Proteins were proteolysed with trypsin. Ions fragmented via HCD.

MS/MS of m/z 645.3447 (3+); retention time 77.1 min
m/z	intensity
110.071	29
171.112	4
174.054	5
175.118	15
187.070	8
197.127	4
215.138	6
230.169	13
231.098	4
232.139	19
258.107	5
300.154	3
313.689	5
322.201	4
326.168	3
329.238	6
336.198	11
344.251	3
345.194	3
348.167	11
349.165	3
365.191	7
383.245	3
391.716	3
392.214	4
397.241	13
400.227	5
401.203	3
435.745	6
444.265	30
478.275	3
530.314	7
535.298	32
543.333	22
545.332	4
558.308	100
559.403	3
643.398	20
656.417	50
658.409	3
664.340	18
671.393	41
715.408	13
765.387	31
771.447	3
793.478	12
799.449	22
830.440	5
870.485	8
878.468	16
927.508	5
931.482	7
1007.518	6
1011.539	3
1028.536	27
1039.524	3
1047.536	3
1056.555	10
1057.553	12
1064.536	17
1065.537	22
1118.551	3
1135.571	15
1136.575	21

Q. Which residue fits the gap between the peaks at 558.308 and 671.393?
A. Measured gap 113.085 versus residue mass 113.084: a match to leucine or isoleucine (L/I).

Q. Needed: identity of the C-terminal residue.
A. R (arginine).

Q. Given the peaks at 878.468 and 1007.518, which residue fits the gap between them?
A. Gap of 129.050 observed, consistent with residue mass 129.043 for glutamate (E).

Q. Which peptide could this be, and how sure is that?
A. (+229.16)-VDNIQAGELTEGIW(+3.99)R
Probability correct: 0.90

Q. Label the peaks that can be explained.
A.
int. GI: 171.112
y1: 175.118
int. GE: 187.070
int. LT-H2O: 197.127
int. LT: 215.138
intact tag: 230.169
int. TE: 231.098
int. AGE: 258.107
int. GEL: 300.154
b1: 329.238
y2-NH3: 348.167
y2: 365.191
int. GELT: 401.203
b2: 444.265
y3: 478.275
a3: 530.314
y4: 535.298
b3: 558.308
a4: 643.398
y5: 664.340
b4: 671.393
y6: 765.387
b5: 799.449
b6: 870.485
y7: 878.468
b7: 927.508
y8: 1007.518
b8-NH3: 1039.524
b8: 1056.555
b8 M+1: 1057.553
y9: 1064.536
y9 M+1: 1065.537
y10-NH3: 1118.551
y10: 1135.571
y10 M+1: 1136.575

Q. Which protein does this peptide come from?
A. FACT complex subunit SSRP1 (SSRP1, Q08945, Homo sapiens), residues 40 to 54 (not unique: other genes encoding it, 1).

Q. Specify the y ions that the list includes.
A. y1, y2, y3, y4, y5, y6, y7, y8, y9 and y10.

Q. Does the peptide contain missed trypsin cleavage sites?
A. Missed sites: 0.